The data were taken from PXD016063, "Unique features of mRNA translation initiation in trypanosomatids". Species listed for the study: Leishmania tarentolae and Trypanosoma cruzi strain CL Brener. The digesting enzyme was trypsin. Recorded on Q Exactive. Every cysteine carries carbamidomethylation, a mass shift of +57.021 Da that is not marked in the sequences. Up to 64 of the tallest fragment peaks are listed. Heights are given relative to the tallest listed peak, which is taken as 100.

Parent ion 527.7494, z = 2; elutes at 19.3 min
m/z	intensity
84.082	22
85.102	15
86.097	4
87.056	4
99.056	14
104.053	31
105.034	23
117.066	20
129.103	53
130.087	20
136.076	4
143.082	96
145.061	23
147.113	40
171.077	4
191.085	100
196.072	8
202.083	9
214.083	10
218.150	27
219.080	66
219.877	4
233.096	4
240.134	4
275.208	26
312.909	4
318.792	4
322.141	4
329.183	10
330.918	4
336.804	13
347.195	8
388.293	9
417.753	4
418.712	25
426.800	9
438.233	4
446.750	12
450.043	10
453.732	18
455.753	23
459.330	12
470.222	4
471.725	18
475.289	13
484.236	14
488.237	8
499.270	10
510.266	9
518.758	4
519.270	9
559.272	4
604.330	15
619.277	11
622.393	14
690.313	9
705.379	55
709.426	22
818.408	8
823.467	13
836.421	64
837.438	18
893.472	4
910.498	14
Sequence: SMMTEKEAK (0.99)
Precursor error: +0.7 ppm
Bonds covered: 8 of 8
Precursor neutral mass: 1053.484 Da
Residues whose order the peaks leave open: none
Assigned peaks: 147.11 = y1, 218.15 = y2, 347.20 = y3, 475.29 = y4, 604.33 = y5, 705.38 = y6, 836.42 = y7, 418.71 = y7(2+), 484.24 = y8(2+), 219.08 = b2, 129.10 = y1-18, 130.09 = y1-17, 329.18 = y3-18, 818.41 = y7-18, 191.09 = a2, 233.10 = int. MT, 488.24 = int. TEKE, 84.08 = K-17 immonium, 104.05 = M immonium
Another precursor seems to contribute: GSSNSYAIKK [z=2] - 145.06 = b2, 275.21 = y2, 388.29 = y3, 459.33 = y4, 622.39 = y5, 709.43 = y6, 823.47 = y7, 910.50 = y8